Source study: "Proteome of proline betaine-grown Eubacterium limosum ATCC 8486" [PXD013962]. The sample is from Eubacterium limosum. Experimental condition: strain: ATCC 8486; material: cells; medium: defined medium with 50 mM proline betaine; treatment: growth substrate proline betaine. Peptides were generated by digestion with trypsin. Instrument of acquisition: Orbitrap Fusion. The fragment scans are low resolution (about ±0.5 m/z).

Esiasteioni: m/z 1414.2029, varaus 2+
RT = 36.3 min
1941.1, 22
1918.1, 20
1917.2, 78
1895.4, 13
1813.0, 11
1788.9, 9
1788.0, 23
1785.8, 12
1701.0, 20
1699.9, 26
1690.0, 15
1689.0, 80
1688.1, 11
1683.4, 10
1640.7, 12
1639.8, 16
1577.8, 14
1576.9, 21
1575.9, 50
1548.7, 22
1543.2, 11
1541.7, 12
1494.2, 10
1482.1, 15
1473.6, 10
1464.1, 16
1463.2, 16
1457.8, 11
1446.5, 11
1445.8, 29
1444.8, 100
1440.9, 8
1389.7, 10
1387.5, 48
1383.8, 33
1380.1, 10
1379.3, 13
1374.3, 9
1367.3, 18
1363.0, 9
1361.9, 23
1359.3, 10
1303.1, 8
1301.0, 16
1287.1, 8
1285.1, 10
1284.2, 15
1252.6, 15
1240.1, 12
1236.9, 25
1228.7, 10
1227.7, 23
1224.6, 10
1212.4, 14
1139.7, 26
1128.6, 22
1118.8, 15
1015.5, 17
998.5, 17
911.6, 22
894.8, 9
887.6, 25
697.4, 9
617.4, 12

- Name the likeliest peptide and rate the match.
  1) AGVKPEDVDEVLMGC[+57.0215]VLQAAQGQSVAR (prob. 0.99)

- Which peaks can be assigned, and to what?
  y6 617.4, b7 697.4, y9 887.6, y17++ 894.8, b9 911.6, y10 1015.5, y11 1128.6, b11 1139.7, a12 1224.6, y12 1227.7, y12 13C 1228.7, y23++ 1236.9, b12 1252.6, y24++ 1301.0, b13 1383.8, y13 1387.5, b14 1440.9, y14 1444.8, y14 13C 1445.8, y15 1575.9, y15 13C 1576.9, y16 1689.0, y16 13C 1690.0, b16 1699.9, b16 13C 1701.0, y17 1788.0, y17 13C 1788.9, b17 1813.0, y18 1917.2, y18 13C 1918.1, b18 1941.1

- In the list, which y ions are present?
  y6, y9, y10, y11, y12, y13, y14, y15, y16, y17, y18, y23 and y24.

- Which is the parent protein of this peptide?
  Acetyl-CoA acetyltransferase (B2M23_01195, A0AAC9QRC8), residues 42 to 68.

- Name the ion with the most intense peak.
  For m/z 1444.8, the assignment is y14: the last 14 residues (GCVLQAAQGQSVAR), charge 1+.